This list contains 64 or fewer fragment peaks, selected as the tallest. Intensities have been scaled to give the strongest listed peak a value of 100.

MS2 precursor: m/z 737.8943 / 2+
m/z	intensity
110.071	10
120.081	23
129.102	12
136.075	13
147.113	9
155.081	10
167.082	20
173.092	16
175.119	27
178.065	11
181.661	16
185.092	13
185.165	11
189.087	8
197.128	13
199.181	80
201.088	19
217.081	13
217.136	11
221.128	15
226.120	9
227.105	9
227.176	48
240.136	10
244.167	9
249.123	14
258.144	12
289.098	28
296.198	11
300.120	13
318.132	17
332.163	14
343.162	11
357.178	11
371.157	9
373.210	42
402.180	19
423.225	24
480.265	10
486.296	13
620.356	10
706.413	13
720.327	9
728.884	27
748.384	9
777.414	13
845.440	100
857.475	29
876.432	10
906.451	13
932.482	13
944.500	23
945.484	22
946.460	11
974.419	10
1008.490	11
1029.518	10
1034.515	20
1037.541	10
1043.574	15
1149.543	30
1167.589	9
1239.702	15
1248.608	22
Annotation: 147.113 y1, 373.210 y3, 486.296 y4, 777.414 y6, 906.451 y7, 1034.515 y9, 1149.543 y10, 1248.608 y11, 227.176 b2, 129.102 y1-H2O, 258.144 y2-H2O, 199.181 a2, 728.884 precursor-H2O 2+, 343.162 internal VDGA, 136.075 imm(Y)
Match: LIVDGAEYQLPEK (confidence 99%)
Molecular formula: C67H107N15O22
Calculated monoisotopic mass: 1473.7715 Da
Precursor mass error: +1.7 ppm
Intensity explained: 32%
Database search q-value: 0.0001
Species: Mycobacterium tuberculosis
Observed mass: 1473.774 Da
Stretches of unproven order: G5-A6, Y8-Q9, P11-E12
Likely co-fragmented peptide: C(cam)QLLTADGDPVVVPGPHGPQR/3 at m/z 738.38, with 175.119 y1, 289.098 b2, 402.180 b3, 748.384 y7, 845.440 y8, 974.419 b9, 1043.574 y10, 1239.702 y12

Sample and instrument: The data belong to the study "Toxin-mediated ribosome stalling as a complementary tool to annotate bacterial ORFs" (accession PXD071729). The sample analysed here came from Mycobacterium tuberculosis H37Rv. Proteins were proteolysed with trypsin. Data were collected on Orbitrap Eclipse.